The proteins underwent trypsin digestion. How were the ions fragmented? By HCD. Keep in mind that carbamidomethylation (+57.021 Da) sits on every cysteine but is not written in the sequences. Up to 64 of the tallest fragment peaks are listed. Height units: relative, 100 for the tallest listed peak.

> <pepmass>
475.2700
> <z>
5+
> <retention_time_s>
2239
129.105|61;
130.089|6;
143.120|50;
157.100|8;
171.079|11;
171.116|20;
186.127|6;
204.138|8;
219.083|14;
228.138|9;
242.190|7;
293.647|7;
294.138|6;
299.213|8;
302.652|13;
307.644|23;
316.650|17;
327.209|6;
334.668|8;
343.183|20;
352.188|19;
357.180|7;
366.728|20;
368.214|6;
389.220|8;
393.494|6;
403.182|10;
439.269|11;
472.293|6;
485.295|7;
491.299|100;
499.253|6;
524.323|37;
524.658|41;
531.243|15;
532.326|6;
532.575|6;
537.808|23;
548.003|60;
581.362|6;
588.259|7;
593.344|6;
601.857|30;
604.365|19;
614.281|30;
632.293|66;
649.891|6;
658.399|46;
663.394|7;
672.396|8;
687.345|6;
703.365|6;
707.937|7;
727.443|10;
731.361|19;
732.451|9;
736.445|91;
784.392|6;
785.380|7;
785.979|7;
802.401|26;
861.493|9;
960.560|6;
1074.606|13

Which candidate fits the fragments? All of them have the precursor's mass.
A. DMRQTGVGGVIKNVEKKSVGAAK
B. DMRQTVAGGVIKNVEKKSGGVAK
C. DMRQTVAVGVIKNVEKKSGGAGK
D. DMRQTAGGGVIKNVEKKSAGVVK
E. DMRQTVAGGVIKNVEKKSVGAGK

Answer: C
For the b and y ions, the match counts are 4 for A, 9 for B, 23 for C, 4 for D and 10 for E.

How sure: near certain, 99%
Matched peaks: 204.138 (y2 +GK) | 389.220 (y5 +GGA) | 732.451 (y8 +KKS) | 366.728 (y8++) | 861.493 (y9 +E) | 960.560 (y10 +V) | 1074.606 (y11 +N) | 537.808 (y11++) | 601.857 (y12++ +K) | 658.399 (y13++ +I) | 439.269 (y13+++) | 707.937 (y14++ +V) | 472.293 (y14+++) | 736.445 (y15++ +G) | 491.299 (y15+++) | 785.979 (y16++ +V) | 524.323 (y16+++) | 548.003 (y17+++ +A) | 403.182 (b3 +DMR) | 531.243 (b4 +Q) | 632.293 (b5 +T) | 316.650 (b5++) | 731.361 (b6 +V) | 802.401 (b7 +A) | 129.105 (y1-H2O) | 130.089 (y1-NH3) | 186.127 (y2-H2O) | 593.344 (y12-NH3++) | 649.891 (y13-NH3++) | 727.443 (y15-H2O++) | 614.281 (b5-H2O) | 307.644 (b5-H2O++) | 357.180 (b6-H2O++) | 784.392 (b7-H2O) | 785.380 (b7-NH3) | 219.083 (a2) | 703.365 (a6) | 143.120 (internal-VA-CO) | 157.100 (internal-VG) | 171.116 (internal-VA) | 228.138 (internal-AVG) | 242.190 (internal-IK) | 327.209 (internal-VAVG) | 485.295 (internal-RQTV) | 524.658 (y16+++ 13C)